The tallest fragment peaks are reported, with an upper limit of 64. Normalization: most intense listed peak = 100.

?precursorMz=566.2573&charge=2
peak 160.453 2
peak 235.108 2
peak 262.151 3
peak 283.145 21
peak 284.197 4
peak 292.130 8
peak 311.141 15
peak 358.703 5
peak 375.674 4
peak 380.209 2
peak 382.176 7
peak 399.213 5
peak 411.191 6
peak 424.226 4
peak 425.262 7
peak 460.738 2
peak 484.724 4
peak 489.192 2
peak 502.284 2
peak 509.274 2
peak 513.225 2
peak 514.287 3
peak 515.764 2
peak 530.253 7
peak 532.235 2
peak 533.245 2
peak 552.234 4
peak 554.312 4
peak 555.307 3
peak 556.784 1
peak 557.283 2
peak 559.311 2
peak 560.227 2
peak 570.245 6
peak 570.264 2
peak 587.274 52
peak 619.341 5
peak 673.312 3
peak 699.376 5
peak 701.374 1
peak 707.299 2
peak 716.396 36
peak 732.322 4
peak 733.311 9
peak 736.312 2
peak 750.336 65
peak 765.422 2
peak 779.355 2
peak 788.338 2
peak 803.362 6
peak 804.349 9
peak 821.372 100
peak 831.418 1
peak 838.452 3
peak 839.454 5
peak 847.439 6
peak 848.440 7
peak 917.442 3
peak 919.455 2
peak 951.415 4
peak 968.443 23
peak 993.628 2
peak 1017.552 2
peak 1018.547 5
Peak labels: y2 262.151, y3 399.213, y4 530.253, y5 587.274, y6 750.336, y6++ 375.674, y7 821.372, y7++ 411.191, y8 968.443, y8++ 484.724, b2 311.141, b3 382.176, b6 733.311, y4-NH3 513.225, y5-NH3 570.245, y6-H2O 732.322, y7-H2O 803.362, y7-NH3 804.349, y8-NH3 951.415, a2 283.145, int(AY) 235.108, int(AYG) 292.130, int(YGMH) 489.192
Call: YFAYGMHSR
ID confidence: 0.99
Chemical formula: C52H70N14O13S
Calculated monoisotopic mass: 1130.4967 Da
Mass error: +2.9 ppm
Intensity explained: 70%
Bond coverage: 7 of 8
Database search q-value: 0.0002
Observed mass: 1130.500 Da
Residues whose order the peaks leave open: S8-R9

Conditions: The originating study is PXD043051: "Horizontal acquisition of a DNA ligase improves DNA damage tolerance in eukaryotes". Derived from Adineta vaga. Experimental condition: material: whole animal soluble protein extract. The proteins underwent trypsin digestion. Measured on timsTOF Pro.